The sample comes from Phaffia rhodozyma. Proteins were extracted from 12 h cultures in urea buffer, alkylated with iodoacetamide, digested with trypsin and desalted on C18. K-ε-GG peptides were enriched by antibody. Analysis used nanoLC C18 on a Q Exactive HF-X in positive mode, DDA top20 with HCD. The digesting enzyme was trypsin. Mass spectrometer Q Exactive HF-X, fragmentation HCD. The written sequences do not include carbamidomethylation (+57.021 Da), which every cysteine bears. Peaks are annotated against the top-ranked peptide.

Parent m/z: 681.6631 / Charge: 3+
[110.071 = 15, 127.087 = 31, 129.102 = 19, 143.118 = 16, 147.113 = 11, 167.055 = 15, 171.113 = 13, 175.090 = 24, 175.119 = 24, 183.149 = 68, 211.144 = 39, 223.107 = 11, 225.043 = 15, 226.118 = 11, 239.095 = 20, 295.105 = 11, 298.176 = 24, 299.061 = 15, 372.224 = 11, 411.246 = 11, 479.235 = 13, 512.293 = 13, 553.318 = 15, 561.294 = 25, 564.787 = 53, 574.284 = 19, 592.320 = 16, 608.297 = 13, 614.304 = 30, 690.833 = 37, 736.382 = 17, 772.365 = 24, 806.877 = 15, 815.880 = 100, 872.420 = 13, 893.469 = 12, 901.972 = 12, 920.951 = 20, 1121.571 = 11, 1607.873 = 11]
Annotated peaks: {"175.119": "y1", "411.246": "y3", "512.293": "y4", "736.382": "y6", "1121.571": "y11", "561.294": "y11++", "690.833": "y14++", "772.365": "y15++", "815.880": "y16++", "872.420": "y17++", "920.951": "y18++", "614.304": "y18+++", "806.877": "y16-H2O++", "175.090": "a2", "183.149": "internal PL-CO", "211.144": "internal PL", "298.176": "internal PLS", "110.071": "H immonium"}
Interpretation: AMPLSYGSDGGASLSHTHVR
ID confidence: confident
Modifications: none; Formula: C86H135N27O29S; Calculated monoisotopic mass: 2041.9640 Da; Bonds covered: 10 of 19; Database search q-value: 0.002; Taxon: Phaffia rhodozyma